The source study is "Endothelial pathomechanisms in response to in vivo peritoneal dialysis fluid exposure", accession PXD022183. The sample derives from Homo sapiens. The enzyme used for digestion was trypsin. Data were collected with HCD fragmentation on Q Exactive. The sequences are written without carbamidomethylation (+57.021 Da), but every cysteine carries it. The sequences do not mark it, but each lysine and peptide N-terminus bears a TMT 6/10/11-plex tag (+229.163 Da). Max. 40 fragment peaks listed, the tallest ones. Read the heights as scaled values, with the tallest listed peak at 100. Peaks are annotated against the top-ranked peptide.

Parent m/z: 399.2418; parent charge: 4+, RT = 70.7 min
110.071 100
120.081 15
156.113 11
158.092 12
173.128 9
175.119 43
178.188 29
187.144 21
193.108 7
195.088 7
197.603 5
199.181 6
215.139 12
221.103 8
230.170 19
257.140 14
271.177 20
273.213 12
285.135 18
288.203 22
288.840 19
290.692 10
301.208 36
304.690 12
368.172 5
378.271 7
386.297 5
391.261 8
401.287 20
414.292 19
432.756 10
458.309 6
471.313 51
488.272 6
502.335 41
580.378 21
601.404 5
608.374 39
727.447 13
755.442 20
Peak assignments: 175.119 [y1 +R] | 288.203 [y2 +L] | 401.287 [y3 +L] | 502.335 [y4 +T] | 601.404 [y5 +V] | 301.208 [b1 +A] | 414.292 [b2 +L] | 471.313 [b3 +G] | 608.374 [b4 +H] | 304.690 [b4^2] | 755.442 [b5 +F] | 158.092 [y1-17] | 271.177 [y2-17] | 488.272 [b7-18^2] | 273.213 [a1] | 386.297 [a2] | 580.378 [a4] | 727.447 [a5] | 187.144 [internal-TL-28] | 195.088 [internal-GH] | 215.139 [internal-TL] | 257.140 [internal-HF-28] | 285.135 [internal-HF] | 110.071 [imm H] | 120.081 [imm F] | 230.170 [whole tag]
Proposed sequence: ALGHFHTVTLLR
Confidence in the match: very strong
Also possible: -
Mods: only the fixed ones
Molecular formula: C71[13C]4H121N20[15N]O17
Theoretical neutral mass: 1592.9354 Da
Mass error: +1.7 ppm
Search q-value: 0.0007
Source protein: Basement membrane-specific heparan sulfate proteoglycan core protein (HSPG2, P98160)
Residues: 3753-3764
Protein's organism: Homo sapiens
Specificity: one end was not made by the enzyme